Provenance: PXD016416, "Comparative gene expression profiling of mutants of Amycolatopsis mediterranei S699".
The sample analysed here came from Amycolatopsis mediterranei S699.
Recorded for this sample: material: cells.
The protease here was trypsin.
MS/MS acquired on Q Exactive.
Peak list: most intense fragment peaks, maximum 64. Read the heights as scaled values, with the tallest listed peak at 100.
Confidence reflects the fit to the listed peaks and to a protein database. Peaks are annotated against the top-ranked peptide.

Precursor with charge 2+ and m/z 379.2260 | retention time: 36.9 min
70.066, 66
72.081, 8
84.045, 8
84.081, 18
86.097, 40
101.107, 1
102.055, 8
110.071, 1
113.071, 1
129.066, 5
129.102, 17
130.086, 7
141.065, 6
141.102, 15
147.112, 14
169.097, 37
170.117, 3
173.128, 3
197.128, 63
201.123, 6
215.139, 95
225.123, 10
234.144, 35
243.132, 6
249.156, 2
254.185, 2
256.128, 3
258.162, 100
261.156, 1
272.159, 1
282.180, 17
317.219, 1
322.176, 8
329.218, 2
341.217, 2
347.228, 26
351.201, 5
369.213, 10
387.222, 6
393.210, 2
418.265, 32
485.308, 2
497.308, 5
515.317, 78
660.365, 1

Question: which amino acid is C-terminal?
K (lysine).

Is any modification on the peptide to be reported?
No.

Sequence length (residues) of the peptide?
Residue count: 7.

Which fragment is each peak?
| m/z | ion |
|---|---|
| 147.112 | y1+ |
| 234.144 | y2+ |
| 347.228 | y3+ |
| 418.265 | y4+ |
| 515.317 | y5+ |
| 258.162 | y5++ |
| 243.132 | b2+ |
| 129.102 | y1-H2O+ |
| 130.086 | y1-NH3+ |
| 329.218 | y3-H2O+ |
| 201.123 | y4-NH3++ |
| 497.308 | y5-H2O+ |
| 249.156 | y5-H2O++ |
| 225.123 | b2-H2O+ |
| 322.176 | b3-H2O+ |
| 393.210 | b4-H2O+ |
| 102.055 | a1+ |
| 215.139 | a2+ |
| 141.102 | int PA-CO |
| 169.097 | int PA |
| 272.159 | int ALS |
| 282.180 | int LPA |
| 369.213 | int PALS |
| 70.066 | immonium P |
| 84.045 | immonium E-H2O |
| 84.081 | immonium K-NH3 |
| 86.097 | immonium L/I |
| 101.107 | immonium K |

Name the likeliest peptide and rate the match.
#1 ELPALSK [near certain, 99%]

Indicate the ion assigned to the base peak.
That peak, m/z 258.162, is y5++: the last 5 residues (PALSK), charge 2+.